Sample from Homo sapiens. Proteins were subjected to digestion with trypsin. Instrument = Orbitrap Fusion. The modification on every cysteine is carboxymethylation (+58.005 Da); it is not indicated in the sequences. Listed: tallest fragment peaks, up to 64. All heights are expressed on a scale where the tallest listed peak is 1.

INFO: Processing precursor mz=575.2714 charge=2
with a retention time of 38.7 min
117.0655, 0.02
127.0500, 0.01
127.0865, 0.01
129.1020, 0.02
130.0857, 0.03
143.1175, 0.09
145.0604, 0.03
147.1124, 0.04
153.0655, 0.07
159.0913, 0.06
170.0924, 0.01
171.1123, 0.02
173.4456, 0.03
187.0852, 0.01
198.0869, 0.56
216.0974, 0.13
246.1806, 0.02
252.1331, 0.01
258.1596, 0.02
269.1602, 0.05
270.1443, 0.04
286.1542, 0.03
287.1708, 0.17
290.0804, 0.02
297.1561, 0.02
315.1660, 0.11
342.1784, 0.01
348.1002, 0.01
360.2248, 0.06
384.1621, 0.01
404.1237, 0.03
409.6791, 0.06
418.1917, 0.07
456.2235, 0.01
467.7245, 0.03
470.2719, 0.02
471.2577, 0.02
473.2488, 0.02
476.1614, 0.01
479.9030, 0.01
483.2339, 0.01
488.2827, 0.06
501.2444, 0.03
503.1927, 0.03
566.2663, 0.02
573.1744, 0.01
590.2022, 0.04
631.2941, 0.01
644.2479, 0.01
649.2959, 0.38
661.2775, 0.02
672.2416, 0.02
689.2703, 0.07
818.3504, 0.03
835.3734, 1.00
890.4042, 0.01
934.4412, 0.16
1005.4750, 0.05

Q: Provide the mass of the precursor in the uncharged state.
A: 1148.528 Da [(m/z − 1.00728) × 2].

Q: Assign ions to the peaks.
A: 835.3734 (y6+); 198.0869 (b3-H2O+); 649.2959 (y5+); 287.1708 (a4+); 934.4412 (y7+); 216.0974 (b3+); 315.1660 (b4+); 143.1175 (internal-AV-CO); 418.1917 (y6++); 488.2827 (y4+); 409.6791 (y6-NH3++); 159.0913 (W immonium); 360.2248 (y3+); 1005.4750 (y8+); 147.1124 (y1+); 590.2022 (internal-WCQN); 818.3504 (y6-NH3+); 286.1542 (internal-VW); 145.0604 (b2+); 130.0857 (y1-NH3+); 501.2444 (b5+); 404.1237 (internal-CQN); 467.7245 (y7++); 503.1927 (internal-CQNV); 471.2577 (y4-NH3+); 129.1020 (y1-H2O+); 171.1123 (internal-AV); 297.1561 (b4-H2O+); 470.2719 (y4-H2O+); 258.1596 (internal-VW-CO); 566.2663 (precursor-H2O++); 473.2488 (a5+); 117.0655 (a2+); 290.0804 (internal-CQ); 246.1806 (y2+); 644.2479 (b6-H2O+); 348.1002 (internal-WC); 342.1784 (internal-QNV); 127.0500 (b2-H2O+); 483.2339 (b5-H2O+); 476.1614 (internal-WCQ)

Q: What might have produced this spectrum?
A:
1. GSAVWCQNVK - secure, 99%

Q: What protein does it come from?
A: Prosaposin (PSAP, P07602), residues 28 to 37.